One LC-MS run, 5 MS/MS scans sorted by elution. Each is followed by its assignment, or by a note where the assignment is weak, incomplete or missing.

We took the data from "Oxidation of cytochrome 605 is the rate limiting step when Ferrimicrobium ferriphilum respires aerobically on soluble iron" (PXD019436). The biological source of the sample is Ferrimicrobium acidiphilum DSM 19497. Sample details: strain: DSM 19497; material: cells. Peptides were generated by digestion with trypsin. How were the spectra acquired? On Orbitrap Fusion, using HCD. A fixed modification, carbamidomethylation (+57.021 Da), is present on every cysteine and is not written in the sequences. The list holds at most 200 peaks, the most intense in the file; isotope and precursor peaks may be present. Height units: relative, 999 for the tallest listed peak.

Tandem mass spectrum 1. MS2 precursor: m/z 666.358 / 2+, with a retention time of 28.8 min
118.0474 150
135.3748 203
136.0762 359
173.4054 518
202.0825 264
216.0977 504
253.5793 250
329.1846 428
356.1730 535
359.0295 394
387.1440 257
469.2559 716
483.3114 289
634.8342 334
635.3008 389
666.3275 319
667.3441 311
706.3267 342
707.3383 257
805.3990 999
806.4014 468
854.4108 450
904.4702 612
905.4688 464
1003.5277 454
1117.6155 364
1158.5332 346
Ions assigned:
- 216.10: b2
- 329.18: b3
- 635.30: y7
- 706.33: y8
- 805.40: y9
- 806.40: y9 iso1
- 904.47: y10
- 905.47: y10 iso1
- 1003.53: y11
Sequences that fit: {"SQLVVVAGMSGAGR": "high"}
Bond coverage: 6 of 13; From protein: GlmZ(SRNA)-inactivating NTPase (FEAC_13560, A0A0D8FV89)

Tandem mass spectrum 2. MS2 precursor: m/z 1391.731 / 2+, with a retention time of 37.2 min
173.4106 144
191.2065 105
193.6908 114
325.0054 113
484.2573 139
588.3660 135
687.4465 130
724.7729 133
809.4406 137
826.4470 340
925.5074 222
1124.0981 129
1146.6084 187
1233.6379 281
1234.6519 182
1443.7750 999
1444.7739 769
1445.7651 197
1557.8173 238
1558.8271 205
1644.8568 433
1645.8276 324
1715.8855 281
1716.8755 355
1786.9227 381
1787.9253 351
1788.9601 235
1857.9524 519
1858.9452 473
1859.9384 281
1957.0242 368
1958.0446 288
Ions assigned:
- 588.37: y6
- 687.45: y7
- 826.45: b9
- 925.51: b10
- 1146.61: y11
- 1233.64: y12
- 1234.65: y12 iso1
- 1443.78: y14
- 1444.77: y14 iso1
- 1445.77: y14 iso2
- 1557.82: y15
- 1558.83: y15 iso1
- 1644.86: y16
- 1715.89: y17
- 1716.88: y17 iso1
- 1786.92: y18
- 1787.93: y18 iso1
- 1857.95: y19
- 1858.95: y19 iso1
- 1859.94: y19 iso2
- 1957.02: y20
Sequences that fit: {"TLQAGGAQVVAAASNPLSTQDDVAASLVK": "high"}
Bond coverage: 11 of 28; From protein: Adenosylhomocysteinase (ahcY, A0A0D8FXT6)

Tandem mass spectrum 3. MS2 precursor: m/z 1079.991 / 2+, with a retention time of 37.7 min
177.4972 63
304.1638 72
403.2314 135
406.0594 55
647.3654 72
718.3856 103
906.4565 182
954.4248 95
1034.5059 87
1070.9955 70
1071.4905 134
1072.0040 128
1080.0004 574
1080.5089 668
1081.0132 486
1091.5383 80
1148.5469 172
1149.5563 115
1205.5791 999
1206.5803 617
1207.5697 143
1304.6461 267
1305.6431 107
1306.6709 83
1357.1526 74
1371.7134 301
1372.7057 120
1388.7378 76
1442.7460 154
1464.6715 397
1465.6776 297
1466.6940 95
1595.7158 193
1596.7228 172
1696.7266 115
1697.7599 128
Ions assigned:
- 304.16: y2
- 403.23: y3
- 647.37: y5
- 718.39: y6
- 906.46: y8
- 954.42: b8
- 1034.51: y9
- 1071.00: precursor-H2O²⁺
- 1071.49: precursor-NH3²⁺
- 1080.00: precursor²⁺
- 1080.51: precursor²⁺ iso1
- 1081.01: precursor²⁺ iso2
- 1091.54: y10
- 1148.55: y11
- 1149.56: y11 iso1
- 1205.58: y12
- 1206.58: y12 iso1
- 1304.65: y13
- 1305.64: y13 iso1
- 1464.67: y14
- 1465.68: y14 iso1
- 1595.72: y15
- 1596.72: y15 iso1
Sequences that fit: {"YGLETMCVGGGQGMAMIVER": "very high"}
Bond coverage: 12 of 19; From protein: Beta-ketoadipyl-CoA thiolase (pcaF2, A0A0D8FSY7)

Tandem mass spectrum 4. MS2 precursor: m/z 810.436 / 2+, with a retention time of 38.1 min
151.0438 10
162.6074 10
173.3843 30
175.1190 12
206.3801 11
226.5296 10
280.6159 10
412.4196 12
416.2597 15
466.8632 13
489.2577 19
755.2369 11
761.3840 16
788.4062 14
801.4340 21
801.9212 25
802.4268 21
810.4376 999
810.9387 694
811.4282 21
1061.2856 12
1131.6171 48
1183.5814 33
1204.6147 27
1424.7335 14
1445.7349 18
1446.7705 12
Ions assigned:
- 175.12: y1
- 416.26: y3
- 489.26: b4
- 801.43: precursor-H2O²⁺
- 801.92: precursor-NH3²⁺
- 802.43: precursor-NH3²⁺ iso1
- 810.44: precursor²⁺
- 810.94: precursor²⁺ iso1
- 1131.62: y9
- 1204.61: b10
Sequences that fit: {"NAFRPQTLFELQR": "high"}
Bond coverage: 3 of 12; From protein: 1,4-dihydroxy-2-naphthoyl-CoA synthase (menB1, A0A0D8FU93)

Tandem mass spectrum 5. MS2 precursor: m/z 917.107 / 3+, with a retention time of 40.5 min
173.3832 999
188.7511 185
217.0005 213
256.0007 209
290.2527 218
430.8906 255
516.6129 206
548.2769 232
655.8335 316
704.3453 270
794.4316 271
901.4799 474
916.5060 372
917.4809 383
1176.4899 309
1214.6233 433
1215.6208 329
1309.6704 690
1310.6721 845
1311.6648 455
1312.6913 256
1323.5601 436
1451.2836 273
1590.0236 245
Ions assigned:
- 901.48: y9
- 1176.49: b12
- 1214.62: y12
- 1215.62: y12 iso1
- 1323.56: b13
Sequences that fit: {"DPATGDQGVYGDFLVNAQGEDVVAGVR": "low"}